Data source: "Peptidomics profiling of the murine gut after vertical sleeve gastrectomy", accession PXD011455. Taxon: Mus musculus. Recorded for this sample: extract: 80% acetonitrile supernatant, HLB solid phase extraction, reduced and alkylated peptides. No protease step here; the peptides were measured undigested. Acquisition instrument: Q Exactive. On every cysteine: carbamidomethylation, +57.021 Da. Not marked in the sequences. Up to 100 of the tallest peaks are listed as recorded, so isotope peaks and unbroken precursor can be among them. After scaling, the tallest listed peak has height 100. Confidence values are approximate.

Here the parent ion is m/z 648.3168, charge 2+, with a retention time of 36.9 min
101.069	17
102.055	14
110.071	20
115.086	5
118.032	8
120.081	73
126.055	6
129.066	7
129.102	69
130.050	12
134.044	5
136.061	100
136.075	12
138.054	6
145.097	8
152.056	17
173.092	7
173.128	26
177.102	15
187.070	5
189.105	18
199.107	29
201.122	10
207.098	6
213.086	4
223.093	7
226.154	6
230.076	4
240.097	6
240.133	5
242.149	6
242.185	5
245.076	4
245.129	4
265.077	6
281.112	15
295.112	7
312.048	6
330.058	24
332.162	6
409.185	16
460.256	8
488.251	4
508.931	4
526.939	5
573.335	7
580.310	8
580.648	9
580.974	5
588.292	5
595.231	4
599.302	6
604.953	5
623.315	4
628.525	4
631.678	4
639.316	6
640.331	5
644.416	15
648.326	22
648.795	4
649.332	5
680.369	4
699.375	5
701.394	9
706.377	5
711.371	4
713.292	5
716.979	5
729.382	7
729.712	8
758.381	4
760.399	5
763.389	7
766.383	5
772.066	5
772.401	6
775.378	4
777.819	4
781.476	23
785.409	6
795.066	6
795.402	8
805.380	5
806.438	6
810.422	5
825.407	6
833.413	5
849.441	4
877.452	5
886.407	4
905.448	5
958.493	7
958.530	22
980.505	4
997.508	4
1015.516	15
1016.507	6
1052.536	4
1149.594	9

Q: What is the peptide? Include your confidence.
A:
- IKM(ox)ALQQEGFD - 99%

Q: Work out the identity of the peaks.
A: [(101.07, "Imm-Q"), (102.06, "Imm-E"), (120.08, "Imm-F"), (134.04, "y1"), (242.19, "b2"), (281.11, "y2"), (460.26, "b4"), (573.34, "b5"), (595.23, "y5"), (639.32, "precursor-H2O++"), (701.39, "b6"), (958.49, "b8"), (997.51, "b9-H2O"), (1015.52, "b9")]